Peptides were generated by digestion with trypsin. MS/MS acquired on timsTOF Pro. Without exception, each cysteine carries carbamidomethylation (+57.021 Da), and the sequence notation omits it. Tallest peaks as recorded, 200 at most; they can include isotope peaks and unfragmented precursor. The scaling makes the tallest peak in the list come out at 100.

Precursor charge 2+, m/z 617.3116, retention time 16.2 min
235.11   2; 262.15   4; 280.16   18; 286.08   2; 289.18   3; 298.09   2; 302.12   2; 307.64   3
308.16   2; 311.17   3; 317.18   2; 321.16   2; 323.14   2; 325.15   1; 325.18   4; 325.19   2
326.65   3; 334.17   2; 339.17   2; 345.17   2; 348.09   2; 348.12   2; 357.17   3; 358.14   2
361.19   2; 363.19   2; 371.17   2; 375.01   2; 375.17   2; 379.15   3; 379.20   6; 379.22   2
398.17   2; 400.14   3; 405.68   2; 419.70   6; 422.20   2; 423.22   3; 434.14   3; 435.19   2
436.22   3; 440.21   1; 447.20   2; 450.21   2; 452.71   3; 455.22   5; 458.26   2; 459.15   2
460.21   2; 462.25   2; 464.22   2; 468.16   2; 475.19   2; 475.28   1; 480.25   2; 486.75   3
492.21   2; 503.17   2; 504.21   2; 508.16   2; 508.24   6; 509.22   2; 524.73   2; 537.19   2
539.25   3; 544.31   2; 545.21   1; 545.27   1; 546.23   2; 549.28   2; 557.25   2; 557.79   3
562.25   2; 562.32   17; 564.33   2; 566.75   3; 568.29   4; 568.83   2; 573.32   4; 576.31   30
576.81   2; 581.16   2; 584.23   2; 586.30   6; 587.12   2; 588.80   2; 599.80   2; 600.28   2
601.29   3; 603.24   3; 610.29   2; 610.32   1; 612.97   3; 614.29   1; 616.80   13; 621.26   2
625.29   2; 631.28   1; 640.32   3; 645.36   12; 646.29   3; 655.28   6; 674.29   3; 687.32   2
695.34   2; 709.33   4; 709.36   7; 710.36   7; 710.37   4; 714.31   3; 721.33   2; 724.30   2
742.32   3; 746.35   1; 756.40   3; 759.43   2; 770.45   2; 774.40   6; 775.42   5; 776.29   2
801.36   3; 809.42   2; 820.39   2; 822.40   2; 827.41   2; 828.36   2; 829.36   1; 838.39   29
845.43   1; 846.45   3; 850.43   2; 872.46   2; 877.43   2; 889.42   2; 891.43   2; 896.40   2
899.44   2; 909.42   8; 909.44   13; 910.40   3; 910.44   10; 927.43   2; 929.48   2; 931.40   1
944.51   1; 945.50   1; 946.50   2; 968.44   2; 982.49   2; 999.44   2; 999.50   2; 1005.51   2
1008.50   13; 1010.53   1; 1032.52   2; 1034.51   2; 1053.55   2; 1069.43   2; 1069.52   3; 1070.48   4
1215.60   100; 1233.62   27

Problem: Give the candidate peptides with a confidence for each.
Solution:
- QPVAEM[+15.9949]SSVAAK - confident, 99%

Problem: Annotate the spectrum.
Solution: 289.18 = y(3), 475.28 = y(5), 562.32 = y(6), 709.36 = y(7), 838.39 = y(8), 419.70 = y(8)++, 909.44 = y(9), 455.22 = y(9)++, 1008.50 = y(10), 325.18 = b(3), 458.26 = y(5)-NH3, 544.31 = y(6)-H2O, 774.40 = y(8)-CH4SO, 820.39 = y(8)-H2O, 845.43 = y(9)-CH4SO, 891.43 = y(9)-H2O, 423.22 = y(9)-CH4SO++, 308.16 = b(3)-NH3, 379.20 = b(4)-NH3, 508.24 = b(5)-NH3, 828.36 = b(8)-H2O, 927.43 = b(9)-H2O, 999.44 = b(10)-NH3, 1070.48 = b(11)-NH3, 348.12 = int. AEM[+15.9949], 631.28 = int. PVAEM[+15.9949]S, 829.36 = b(8)-H2O iso1, 910.44 = y(9) iso1

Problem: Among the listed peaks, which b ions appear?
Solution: b3.

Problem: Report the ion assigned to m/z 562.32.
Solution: At m/z 562.32 the ion is y(6), which denotes the last 6 residues (SSVAAK), charge 1+.

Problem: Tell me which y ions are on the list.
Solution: y3, y5, y6, y7, y8, y9 and y10.